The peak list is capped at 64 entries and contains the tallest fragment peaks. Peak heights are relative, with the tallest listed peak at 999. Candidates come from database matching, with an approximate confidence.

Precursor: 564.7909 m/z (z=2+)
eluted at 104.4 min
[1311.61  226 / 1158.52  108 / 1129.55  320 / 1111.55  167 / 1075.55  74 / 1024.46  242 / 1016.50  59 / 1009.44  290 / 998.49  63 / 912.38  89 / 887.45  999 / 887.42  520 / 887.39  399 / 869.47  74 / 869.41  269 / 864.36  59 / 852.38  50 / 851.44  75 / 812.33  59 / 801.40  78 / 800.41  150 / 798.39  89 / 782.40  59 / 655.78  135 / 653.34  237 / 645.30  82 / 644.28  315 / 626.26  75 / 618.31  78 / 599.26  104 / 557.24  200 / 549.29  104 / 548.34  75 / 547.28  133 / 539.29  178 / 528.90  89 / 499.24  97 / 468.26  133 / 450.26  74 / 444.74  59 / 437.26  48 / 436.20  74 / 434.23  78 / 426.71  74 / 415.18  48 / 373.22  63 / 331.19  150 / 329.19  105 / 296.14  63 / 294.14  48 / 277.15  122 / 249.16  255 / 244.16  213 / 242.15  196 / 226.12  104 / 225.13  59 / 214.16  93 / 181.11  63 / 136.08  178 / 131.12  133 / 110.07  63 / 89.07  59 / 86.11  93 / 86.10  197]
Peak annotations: 86.10 is Imm-L/I, 110.07 is Imm-H, 214.16 is a2, 242.15 is b2, 244.16 is y2, 296.14 is int(AHS), 329.19 is b3, 331.19 is y3, 468.26 is y4, 499.24 is y9-18^2+, 539.29 is y5, 653.34 is y6, 782.40 is y7-18, 798.39 is b7, 800.41 is y7, 887.45 is y8
Putative IDs:
* LQSFNAHSPK (prob. 0.99)
Elemental formula: C50H77N15O15
Calculated mass: 1127.5724 Da
Mass error: -4.5 ppm
Observed mass: 1127.567 Da
Stretches of unproven order: L1-Q2, P9-K10

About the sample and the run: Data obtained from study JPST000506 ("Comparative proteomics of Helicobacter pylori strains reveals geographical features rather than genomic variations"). Sample conditions: organism: Helicobacter pylori. enzyme=trypsin.